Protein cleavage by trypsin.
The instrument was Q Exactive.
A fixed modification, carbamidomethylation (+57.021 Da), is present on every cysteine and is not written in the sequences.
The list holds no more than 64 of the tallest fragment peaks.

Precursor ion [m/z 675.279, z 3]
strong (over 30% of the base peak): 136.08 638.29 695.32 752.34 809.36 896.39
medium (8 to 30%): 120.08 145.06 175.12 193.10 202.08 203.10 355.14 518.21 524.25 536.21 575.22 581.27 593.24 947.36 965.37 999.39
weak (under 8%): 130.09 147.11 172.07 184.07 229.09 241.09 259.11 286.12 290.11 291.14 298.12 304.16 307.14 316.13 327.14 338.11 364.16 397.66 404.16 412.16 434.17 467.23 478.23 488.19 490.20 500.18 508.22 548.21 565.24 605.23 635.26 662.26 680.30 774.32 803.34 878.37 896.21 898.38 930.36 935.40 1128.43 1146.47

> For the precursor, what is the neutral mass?
2022.815 Da, calculated as (m/z − 1.00728) × 3.

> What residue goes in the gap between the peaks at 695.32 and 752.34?
Observed difference: 57.02. Matching residue: glycine (G). Residue mass: 57.02.

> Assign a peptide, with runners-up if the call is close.
SGGGGGYSGGGGGGYSGGGGGGYER
Probability correct: 99%

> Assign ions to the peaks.
* 136.08 = immonium Y
* 145.06 = b2
* 172.07 = int GGG
* 175.12 = y1
* 184.07 = b3-H2O
* 202.08 = b3
* 229.09 = int GGGG
* 241.09 = b4-H2O
* 259.11 = b4
* 291.14 = y5 2+
* 298.12 = b5-H2O
* 304.16 = y2
* 316.13 = b5
* 355.14 = b6-H2O
* 467.23 = y3
* 508.22 = a7
* 518.21 = b7-H2O
* 524.25 = y4
* 536.21 = b7
* 581.27 = y5
* 605.23 = b8-H2O
* 635.26 = y15-H2O 2+
* 638.29 = y6
* 662.26 = b9-H2O
* 695.32 = y7
* 752.34 = y8
* 809.36 = y9
* 878.37 = y10-H2O
* 896.39 = y10
* 947.36 = b14-H2O
* 965.37 = b14
* 1128.43 = b15